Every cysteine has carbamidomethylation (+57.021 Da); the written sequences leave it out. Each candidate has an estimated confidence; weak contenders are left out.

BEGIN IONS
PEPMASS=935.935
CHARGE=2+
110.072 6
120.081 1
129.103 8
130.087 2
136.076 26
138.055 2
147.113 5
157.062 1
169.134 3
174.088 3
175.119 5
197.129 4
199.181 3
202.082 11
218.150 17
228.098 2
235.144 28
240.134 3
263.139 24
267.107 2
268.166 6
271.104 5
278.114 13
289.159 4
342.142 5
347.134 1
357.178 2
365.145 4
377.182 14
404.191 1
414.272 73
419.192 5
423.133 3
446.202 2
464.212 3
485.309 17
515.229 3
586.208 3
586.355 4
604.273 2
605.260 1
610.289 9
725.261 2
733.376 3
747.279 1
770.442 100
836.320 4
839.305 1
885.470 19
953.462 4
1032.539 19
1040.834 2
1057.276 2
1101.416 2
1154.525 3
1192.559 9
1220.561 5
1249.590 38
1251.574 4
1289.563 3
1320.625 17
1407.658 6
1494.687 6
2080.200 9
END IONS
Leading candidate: VYNSSAGCFDPSTAPVAK
Chance of being right: 0.99
Elemental formula: C81H123N21O28S | Bond coverage: 14 of 17 | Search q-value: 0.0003 | Source protein: fumarate reductase (NADH) (Tb05.28F8.460, Q57W38)
Peak assignments: {"120.081": "imm F", "129.103": "y1-18", "130.087": "y1-17", "136.076": "imm Y", "147.113": "y1", "169.134": "internal PV-28", "174.088": "internal NS-28", "197.129": "internal PV", "202.082": "internal NS", "218.150": "y2", "235.144": "a2", "263.139": "b2", "268.166": "internal APV", "278.114": "internal YN", "347.134": "internal YNS-18", "357.178": "internal PSTA", "365.145": "internal YNS", "377.182": "b3", "414.272": "y4", "423.133": "internal CFD", "446.202": "b4-18", "464.212": "b4", "485.309": "y5", "586.355": "y6", "604.273": "b6-18", "605.260": "b6-17", "770.442": "y8", "885.470": "y9", "1032.539": "y10", "1192.559": "y11", "1249.590": "y12", "1320.625": "y13", "1407.658": "y14", "1494.687": "y15"}

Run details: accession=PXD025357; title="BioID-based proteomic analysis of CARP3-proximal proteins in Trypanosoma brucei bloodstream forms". Organism: Trypanosoma brucei. Digested with trypsin. The data come from Q Exactive. Processing: isotope clusters collapsed and converted to charge 1; other peaks left as measured.